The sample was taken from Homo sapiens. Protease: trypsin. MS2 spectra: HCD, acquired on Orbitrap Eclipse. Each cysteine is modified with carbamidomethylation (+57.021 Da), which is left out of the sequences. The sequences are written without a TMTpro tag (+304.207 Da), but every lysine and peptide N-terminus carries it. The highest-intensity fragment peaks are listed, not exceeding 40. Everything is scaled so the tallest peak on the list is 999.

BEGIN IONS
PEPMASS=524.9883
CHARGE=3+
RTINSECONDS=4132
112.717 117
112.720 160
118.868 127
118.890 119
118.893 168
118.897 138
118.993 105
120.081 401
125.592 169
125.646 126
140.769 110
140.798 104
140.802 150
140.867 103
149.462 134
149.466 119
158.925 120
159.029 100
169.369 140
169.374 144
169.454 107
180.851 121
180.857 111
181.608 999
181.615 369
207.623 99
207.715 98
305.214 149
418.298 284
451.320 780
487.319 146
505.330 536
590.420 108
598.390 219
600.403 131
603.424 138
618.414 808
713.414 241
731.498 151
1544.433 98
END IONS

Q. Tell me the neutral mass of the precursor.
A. In daltons, 1571.943, from (m/z − 1.00728) × 3.

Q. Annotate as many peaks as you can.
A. 120.081 -> imm F, 305.214 -> tag ion, 418.298 -> b(1), 451.320 -> y(1), 487.319 -> b(2)-H2O, 505.330 -> b(2), 590.420 -> a(3), 598.390 -> y(2), 600.403 -> b(3)-H2O, 618.414 -> b(3), 713.414 -> y(3), 731.498 -> b(4)

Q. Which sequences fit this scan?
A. LSLLEDFK
Match probability: 0.99
Next best: nothing close

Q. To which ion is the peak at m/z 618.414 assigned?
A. At m/z 618.414: b(3), corresponding to the first 3 residues (LSL), charge 1+.

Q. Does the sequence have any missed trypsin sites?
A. None were missed.

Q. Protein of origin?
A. Centrosomal protein of 128 kDa (CEP128, Q6ZU80), residues 976 to 983.